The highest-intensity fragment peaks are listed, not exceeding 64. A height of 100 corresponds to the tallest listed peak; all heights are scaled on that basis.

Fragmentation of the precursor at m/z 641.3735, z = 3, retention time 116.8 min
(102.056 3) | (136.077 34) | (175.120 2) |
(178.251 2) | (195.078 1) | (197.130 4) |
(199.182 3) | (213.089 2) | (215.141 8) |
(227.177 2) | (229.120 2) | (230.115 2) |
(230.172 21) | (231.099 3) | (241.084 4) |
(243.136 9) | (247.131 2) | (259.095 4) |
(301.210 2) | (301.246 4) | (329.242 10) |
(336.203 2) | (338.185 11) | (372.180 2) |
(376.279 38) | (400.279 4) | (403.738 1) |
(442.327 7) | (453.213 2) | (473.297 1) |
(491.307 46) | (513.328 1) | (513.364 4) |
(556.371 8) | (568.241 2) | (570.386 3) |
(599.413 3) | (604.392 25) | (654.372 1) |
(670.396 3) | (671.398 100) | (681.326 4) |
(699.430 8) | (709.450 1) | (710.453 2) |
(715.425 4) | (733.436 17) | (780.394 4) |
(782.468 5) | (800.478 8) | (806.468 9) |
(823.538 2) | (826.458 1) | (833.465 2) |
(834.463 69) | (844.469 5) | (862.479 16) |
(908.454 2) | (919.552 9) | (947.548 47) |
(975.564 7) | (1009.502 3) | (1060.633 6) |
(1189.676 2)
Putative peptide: [TMT6plex]-VLNDYLLEELDK[TMT6plex]
ID confidence: 99%
Bonds covered: 11 of 11
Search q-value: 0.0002
Protein: Global transcriptional regulator CodY (codY, B8FRG7)
Measured neutral mass: 1921.099 Da
Order not fixed by the main ion series: none
Peak identities:
(102.056 3) (imm(E)) | (136.077 34) (imm(Y)) | (175.120 2) (none) |
(178.251 2) (none) | (195.078 1) (none) | (197.130 4) (none) |
(199.182 3) (internal LL-CO) | (213.089 2) (none) | (215.141 8) (internal LE-CO) |
(227.177 2) (internal LL) | (229.120 2) (internal LD) | (230.115 2) (none) |
(230.172 21) (whole tag) | (231.099 3) (internal EE-CO) | (241.084 4) (internal EE-H2O) |
(243.136 9) (internal LE) | (247.131 2) (none) | (259.095 4) (internal EE) |
(301.210 2) (none) | (301.246 4) (a1) | (329.242 10) (b1) |
(336.203 2) (none) | (338.185 11) (none) | (372.180 2) (internal LEE) |
(376.279 38) (y1) | (400.279 4) (none) | (403.738 1) (none) |
(442.327 7) (b2) | (453.213 2) (none) | (473.297 1) (y2-H2O) |
(491.307 46) (y2) | (513.328 1) (none) | (513.364 4) (none) |
(556.371 8) (b3) | (568.241 2) (none) | (570.386 3) (none) |
(599.413 3) (none) | (604.392 25) (y3) | (654.372 1) (b4-NH3) |
(670.396 3) (none) | (671.398 100) (b4) | (681.326 4) (none) |
(699.430 8) (none) | (709.450 1) (none) | (710.453 2) (none) |
(715.425 4) (y4-H2O) | (733.436 17) (y4) | (780.394 4) (none) |
(782.468 5) (none) | (800.478 8) (none) | (806.468 9) (a5) |
(823.538 2) (none) | (826.458 1) (none) | (833.465 2) (none) |
(834.463 69) (b5) | (844.469 5) (y5-H2O) | (862.479 16) (y5) |
(908.454 2) (none) | (919.552 9) (a6) | (947.548 47) (b6) |
(975.564 7) (y6) | (1009.502 3) (none) | (1060.633 6) (b7) |
(1189.676 2) (b8)

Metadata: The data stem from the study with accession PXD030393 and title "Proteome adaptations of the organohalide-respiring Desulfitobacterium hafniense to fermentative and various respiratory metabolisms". Species: Desulfitobacterium hafniense DCB-2. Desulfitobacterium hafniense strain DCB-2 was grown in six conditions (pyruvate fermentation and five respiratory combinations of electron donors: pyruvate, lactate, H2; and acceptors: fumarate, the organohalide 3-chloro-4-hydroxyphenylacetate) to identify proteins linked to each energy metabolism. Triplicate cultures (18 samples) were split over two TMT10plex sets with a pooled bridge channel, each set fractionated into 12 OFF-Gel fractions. Recorded for this sample: strain: DCB-2; material: cells; extract: OFF-Gel peptide fraction; fraction: 01. The proteins underwent trypsin digestion. Mass spectrometer Orbitrap Fusion Lumos, fragmentation HCD.